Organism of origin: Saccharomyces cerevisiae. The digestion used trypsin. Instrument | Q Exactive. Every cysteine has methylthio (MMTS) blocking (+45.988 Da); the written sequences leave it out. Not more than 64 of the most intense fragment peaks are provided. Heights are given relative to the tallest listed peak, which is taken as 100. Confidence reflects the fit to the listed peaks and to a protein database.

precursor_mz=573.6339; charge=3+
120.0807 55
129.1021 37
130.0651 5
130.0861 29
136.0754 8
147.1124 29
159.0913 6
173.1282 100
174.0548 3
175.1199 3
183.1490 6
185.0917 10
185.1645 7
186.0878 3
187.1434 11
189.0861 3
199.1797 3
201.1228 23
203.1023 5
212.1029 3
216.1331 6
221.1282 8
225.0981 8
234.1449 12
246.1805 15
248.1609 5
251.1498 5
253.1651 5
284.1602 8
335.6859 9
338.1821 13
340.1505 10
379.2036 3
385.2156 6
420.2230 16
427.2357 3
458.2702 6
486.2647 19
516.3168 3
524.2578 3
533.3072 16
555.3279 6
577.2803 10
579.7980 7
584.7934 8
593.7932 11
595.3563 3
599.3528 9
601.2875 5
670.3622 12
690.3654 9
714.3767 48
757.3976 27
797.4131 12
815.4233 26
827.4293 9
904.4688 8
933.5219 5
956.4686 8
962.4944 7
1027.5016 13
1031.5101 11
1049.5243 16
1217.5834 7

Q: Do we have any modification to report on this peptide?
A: No reportable modification.

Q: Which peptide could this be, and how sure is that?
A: {"LRDTIDTFSHIWSK": "very high"}

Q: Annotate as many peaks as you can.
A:
F immonium	120.08
y1-H2O	129.10
y1-NH3	130.09
y1	147.11
W immonium	159.09
y2-H2O	216.13
internal-SH	225.10
y2	234.14
internal-HI	251.15
b2-NH3	253.17
y5++	335.69
internal-SHI	338.18
y6++	379.20
b3	385.22
y3	420.22
a4	458.27
b4	486.26
internal-SHIW	524.26
y4	533.31
b10-H2O++	584.79
b10++	593.79
b5	599.35
y5	670.36
b6	714.38
y6	757.40
b7-H2O	797.41
b7	815.42
y7	904.47
b8	962.49
b9-H2O	1031.51
b9	1049.52

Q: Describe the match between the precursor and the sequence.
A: Calc. m/z 573.6335, error +0.6 ppm.

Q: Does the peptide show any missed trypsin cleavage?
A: The peptide has 1, after R2.